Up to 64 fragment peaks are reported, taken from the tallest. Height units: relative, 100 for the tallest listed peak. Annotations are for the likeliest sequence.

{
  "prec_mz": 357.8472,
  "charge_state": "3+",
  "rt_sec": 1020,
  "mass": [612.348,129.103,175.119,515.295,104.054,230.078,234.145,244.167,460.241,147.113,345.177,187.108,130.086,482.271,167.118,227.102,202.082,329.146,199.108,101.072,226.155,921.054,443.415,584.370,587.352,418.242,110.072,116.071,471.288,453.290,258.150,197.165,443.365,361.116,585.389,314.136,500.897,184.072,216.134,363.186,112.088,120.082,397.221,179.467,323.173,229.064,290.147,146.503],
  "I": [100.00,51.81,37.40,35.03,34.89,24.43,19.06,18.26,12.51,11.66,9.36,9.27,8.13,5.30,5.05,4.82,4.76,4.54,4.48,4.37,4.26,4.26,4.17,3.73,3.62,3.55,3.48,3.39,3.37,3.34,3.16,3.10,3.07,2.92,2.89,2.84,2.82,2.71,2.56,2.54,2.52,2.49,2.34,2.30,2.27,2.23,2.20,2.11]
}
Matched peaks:
175.119 → y1 +R
290.147 → y2 +D
418.242 → y3 +K
515.295 → y4 +P
258.150 → y4(2+)
612.348 → y5 +P
361.116 → b3 +MND
229.064 → b2-NH3
202.082 → internal ND-CO
226.155 → internal PK
230.078 → internal ND
329.146 → internal NDV
104.054 → imm M
112.088 → imm R-NH3
Plausible peptides:
1. MNDVPPKDR (confidence 0.99)
PTMs: none
Theoretical neutral mass: 1070.5179 Da
Share of listed intensity explained: 54%
Bonds covered: 6 of 8
Neutral mass: 1070.520 Da
Residues the ladder does not order: M1-D3

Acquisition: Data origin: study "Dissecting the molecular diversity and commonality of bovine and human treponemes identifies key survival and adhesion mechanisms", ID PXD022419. Sample details: material: cell pellet. Digestion of the proteins employed trypsin. Mass spectrometer: Q Exactive.